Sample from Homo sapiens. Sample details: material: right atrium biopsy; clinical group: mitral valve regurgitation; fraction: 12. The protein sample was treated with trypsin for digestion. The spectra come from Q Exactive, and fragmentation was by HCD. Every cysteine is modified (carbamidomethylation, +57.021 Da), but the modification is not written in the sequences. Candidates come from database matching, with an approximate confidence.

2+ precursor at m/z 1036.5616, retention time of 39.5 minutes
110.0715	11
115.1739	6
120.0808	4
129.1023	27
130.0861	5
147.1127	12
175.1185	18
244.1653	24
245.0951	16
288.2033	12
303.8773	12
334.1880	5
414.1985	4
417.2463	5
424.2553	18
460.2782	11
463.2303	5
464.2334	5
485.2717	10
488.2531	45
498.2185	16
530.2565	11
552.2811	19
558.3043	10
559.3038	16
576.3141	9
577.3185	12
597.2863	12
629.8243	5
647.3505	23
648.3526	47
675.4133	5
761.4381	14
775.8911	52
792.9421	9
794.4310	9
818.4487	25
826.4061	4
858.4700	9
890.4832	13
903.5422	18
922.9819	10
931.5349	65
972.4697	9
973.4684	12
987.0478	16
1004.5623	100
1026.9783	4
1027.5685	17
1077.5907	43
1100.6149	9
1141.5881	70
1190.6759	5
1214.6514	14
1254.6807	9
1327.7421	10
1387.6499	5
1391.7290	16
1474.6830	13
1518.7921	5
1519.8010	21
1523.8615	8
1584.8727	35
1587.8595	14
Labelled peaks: 147.1127 = y1 +K; 244.1653 = y2 +P; 488.2531 = y4 +PM[+15.9949]; 858.4700 = y8; 1141.5881 = y11 +PAD; 1254.6807 = y12 +I; 1391.7290 = y13 +H; 1587.8595 = y15 +PV; 794.4310 = y15^2+; 922.9819 = y18^2+ +AGE; 485.2717 = b5; 818.4487 = b8 +PVH; 931.5349 = b9 +I; 1214.6514 = b12 +PAD; 1584.8727 = b16; 792.9421 = b16^2+; 129.1023 = y1-18; 130.0861 = y1-17; 424.2553 = y4-64; 1077.5907 = y11-64; 1190.6759 = y12-64; 1327.7421 = y13-64; 1523.8615 = y15-64; 648.3526 = b13-18^2+; 903.5422 = a9; 1004.5623 = precursor-64^2+; 245.0951 = internal-PM[+15.9949]; 334.1880 = internal-PVH; 463.2303 = internal-EPVH; 110.0715 = immonium H
Ranked matches:
- VKAGEPVHIPADVTGLPM[+15.9949]PK, 99%
Calculated mass: 2071.1136 Da
Precursor mass error: -2.4 ppm
Explained intensity: 63%
Protein's organism: Homo sapiens
Stretches of unproven order: V1-K2, A3-E5, P6-V7, P10-D12, V13-L16, P17-M18